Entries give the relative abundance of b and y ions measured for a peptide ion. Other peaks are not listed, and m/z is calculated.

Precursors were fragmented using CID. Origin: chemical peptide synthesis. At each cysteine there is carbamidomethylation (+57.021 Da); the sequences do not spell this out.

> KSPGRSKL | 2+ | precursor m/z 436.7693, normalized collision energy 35
132.102;1 [y1], 216.134;151 [b2], 252.169;7 [y4^2], 260.197;7 [y2], 263.658;25 [b5^2]
307.174;20 [b6^2], 313.187;4 [b3], 329.206;202 [y6^2], 347.229;6 [y3], 370.208;12 [b4]
371.222;290 [b7^2], 372.722;314 [y7^2], 503.330;3 [y4], 526.310;56 [b5], 560.352;31 [y5]
613.342;54 [b6], 657.404;1000 [y6], 741.437;6 [b7], 744.436;667 [y7]

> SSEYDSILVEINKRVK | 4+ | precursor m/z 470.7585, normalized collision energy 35
147.113;23 [y1], 175.071;54 [b2], 177.464;1 [y4^3], 246.181;4 [y2], 253.173;4 [y6^3]
296.187;2 [y7^3], 304.114;10 [b3], 322.714;6 [y5^2], 329.210;35 [y8^3], 366.905;294 [y9^3]
379.256;34 [y6^2], 402.282;6 [y3], 404.599;86 [y10^3], 433.610;54 [y11^3], 443.777;121 [y7^2]
471.952;1 [y12^3], 493.311;441 [y8^2], 526.307;222 [y13^3], 530.377;8 [y4], 549.853;1000 [y9^2]
569.321;69 [y14^3], 578.640;10 [b15^3], 582.204;36 [b5], 598.332;131 [y15^3], 606.395;73 [y10^2]
644.420;6 [y5], 649.911;84 [y11^2], 669.236;157 [b6], 707.425;25 [y12^2], 757.504;2 [y6]
782.320;68 [b7], 788.956;45 [y13^2], 853.478;1 [y14^2], 867.457;1 [b15^2], 886.547;1 [y7]
895.404;8 [b8], 994.473;1 [b9], 1098.699;1 [y9]

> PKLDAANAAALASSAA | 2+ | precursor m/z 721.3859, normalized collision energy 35
226.155;73 [b2], 248.124;40 [y3], 335.156;126 [y4], 339.239;55 [b3], 391.214;10 [b8^2]
406.193;160 [y5], 426.732;25 [b9^2], 454.266;196 [b4], 462.251;82 [b10^2], 519.277;408 [y6]
525.303;212 [b5], 554.311;256 [b12^2], 590.314;224 [y7], 596.340;499 [b6], 597.828;377 [b13^2]
641.344;578 [b14^2], 661.352;110 [y8], 676.862;474 [b15^2], 710.383;226 [b7], 732.389;25 [y9]
781.420;562 [b8], 846.432;46 [y10], 852.457;664 [b9], 917.469;36 [y11], 923.495;778 [b10]
988.506;23 [y12], 1036.579;1000 [b11], 1103.533;8 [y13], 1107.616;809 [b12], 1194.648;212 [b13]
1216.617;40 [y14], 1281.680;52 [b14], 1344.712;8 [y15], 1352.717;1 [b15]

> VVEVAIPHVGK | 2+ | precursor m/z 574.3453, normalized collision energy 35
199.144;180 [b2], 204.134;71 [y2], 303.203;31 [y3], 328.187;219 [b3], 361.221;4 [y7^2]
410.756;15 [y8^2], 423.248;146 [b8^2], 427.255;150 [b4], 440.262;31 [y4], 475.277;340 [y9^2]
498.292;286 [b5], 501.293;8 [b10^2], 524.811;70 [y10^2], 537.314;1000 [y5], 611.376;307 [b6]
650.398;410 [y6], 708.429;20 [b7], 721.436;603 [y7], 820.504;290 [y8], 845.488;42 [b8]
944.556;178 [b9], 949.547;494 [y9], 1001.578;19 [b10], 1048.615;2 [y10]

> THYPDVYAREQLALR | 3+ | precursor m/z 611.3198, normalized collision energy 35
175.119;3 [y1], 180.124;1 [y3^2], 239.114;147 [b2], 250.119;1 [b4^2], 288.203;13 [y2]
357.166;8 [b6^2], 359.240;4 [y3], 365.216;3 [y6^2], 402.177;203 [b3], 438.698;7 [b7^2]
443.267;10 [y7^2], 472.324;8 [y4], 474.217;10 [b8^2], 499.230;11 [b4], 552.267;21 [b9^2]
560.317;26 [y9^2], 600.383;84 [y5], 616.788;1 [b10^2], 667.365;45 [y11^2], 680.818;17 [b11^2]
713.325;28 [b6], 715.891;1000 [y12^2], 729.425;22 [y6], 737.360;23 [b12^2], 772.878;16 [b13^2]
797.423;785 [y13^2], 829.420;39 [b14^2], 865.952;8 [y14^2], 876.389;6 [b7], 885.526;2 [y7]
947.426;4 [b8], 956.564;1 [y8], 1103.527;1 [b9], 1119.627;3 [y9], 1333.722;1 [y11]
1430.775;1 [y12], 1473.712;1 [b12]

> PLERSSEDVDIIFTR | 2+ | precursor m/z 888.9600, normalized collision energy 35
276.167;10 [y2], 340.187;25 [b3], 400.201;5 [b7^2], 423.235;43 [y3], 457.714;10 [b8^2]
496.288;55 [b4], 507.249;6 [b9^2], 536.319;70 [y4], 554.288;13 [y9^2], 564.762;124 [b10^2]
583.320;23 [b5], 597.804;10 [y10^2], 621.304;40 [b11^2], 649.403;1000 [y5], 670.352;20 [b6]
677.846;7 [b12^2], 719.370;319 [y12^2], 751.380;10 [b13^2], 764.430;57 [y6], 783.892;39 [y13^2]
799.394;142 [b7], 840.434;44 [y14^2], 863.499;597 [y7], 914.421;593 [b8], 978.525;135 [y8]
1013.490;52 [b9], 1107.568;27 [y9], 1128.517;915 [b10], 1194.600;68 [y10], 1241.601;89 [b11]
1281.632;116 [y11], 1354.685;81 [b12], 1437.733;1 [y12], 1501.753;30 [b13], 1566.776;3 [y13]
1602.801;24 [b14]